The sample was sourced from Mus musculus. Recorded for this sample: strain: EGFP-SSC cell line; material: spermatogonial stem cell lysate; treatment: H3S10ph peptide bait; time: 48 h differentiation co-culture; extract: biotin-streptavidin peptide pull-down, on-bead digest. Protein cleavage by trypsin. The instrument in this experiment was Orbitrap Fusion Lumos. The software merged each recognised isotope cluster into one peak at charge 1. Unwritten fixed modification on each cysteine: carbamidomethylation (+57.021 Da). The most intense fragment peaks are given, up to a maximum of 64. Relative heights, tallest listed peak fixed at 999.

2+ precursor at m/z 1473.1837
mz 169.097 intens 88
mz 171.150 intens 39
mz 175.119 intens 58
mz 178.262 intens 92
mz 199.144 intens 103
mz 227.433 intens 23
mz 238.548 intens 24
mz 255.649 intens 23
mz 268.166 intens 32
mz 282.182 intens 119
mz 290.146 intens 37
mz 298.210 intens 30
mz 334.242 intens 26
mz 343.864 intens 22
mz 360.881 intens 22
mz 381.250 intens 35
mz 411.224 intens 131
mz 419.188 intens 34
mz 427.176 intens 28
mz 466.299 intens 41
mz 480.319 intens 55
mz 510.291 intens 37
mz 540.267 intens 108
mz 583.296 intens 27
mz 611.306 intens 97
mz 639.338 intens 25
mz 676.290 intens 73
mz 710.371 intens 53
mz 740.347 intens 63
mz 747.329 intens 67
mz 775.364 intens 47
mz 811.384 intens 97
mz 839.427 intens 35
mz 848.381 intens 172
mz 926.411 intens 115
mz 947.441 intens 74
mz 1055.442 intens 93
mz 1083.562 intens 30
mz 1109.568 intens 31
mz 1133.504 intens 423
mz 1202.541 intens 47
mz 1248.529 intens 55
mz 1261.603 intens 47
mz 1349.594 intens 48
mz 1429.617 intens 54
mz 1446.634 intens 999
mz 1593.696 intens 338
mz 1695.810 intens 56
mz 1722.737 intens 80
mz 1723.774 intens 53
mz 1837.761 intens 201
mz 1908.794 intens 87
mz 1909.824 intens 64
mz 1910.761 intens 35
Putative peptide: VVVPAIEEAEADEFPTDGEVTAQEEDR (confidence 99%)
Modified residues: none | Elemental formula: C125H193N31O51 | Monoisotopic mass: 2944.3462 Da | Error: +2.3 ppm | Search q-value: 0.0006 | Protein match: Pescadillo homolog (Pes1, Q9EQ61) | Location: 286-312 | Taxon: Mus musculus | Measured neutral mass: 2944.353 Da
Assigned peaks: 1446.63 (y13); 1133.50 (y10); 1593.70 (y14); 1837.76 (y16); 848.38 (y7); 411.22 (int PAIE); 282.18 (int PAI); 540.27 (int PAIEE); 199.14 (b2); 611.31 (int PAIEEA); 169.10 (int PA); 1908.79 (y17); 1722.74 (y15); 947.44 (y8); 676.29 (y5); 747.33 (y6); 175.12 (y1); 1248.53 (y11); 1429.62 (y13-17); 1349.59 (y12); 466.30 (b5); 171.15 (a2); 290.15 (y2); 381.25 (int VPAI); 419.19 (y3); 268.17 (int VPA); 298.21 (b3)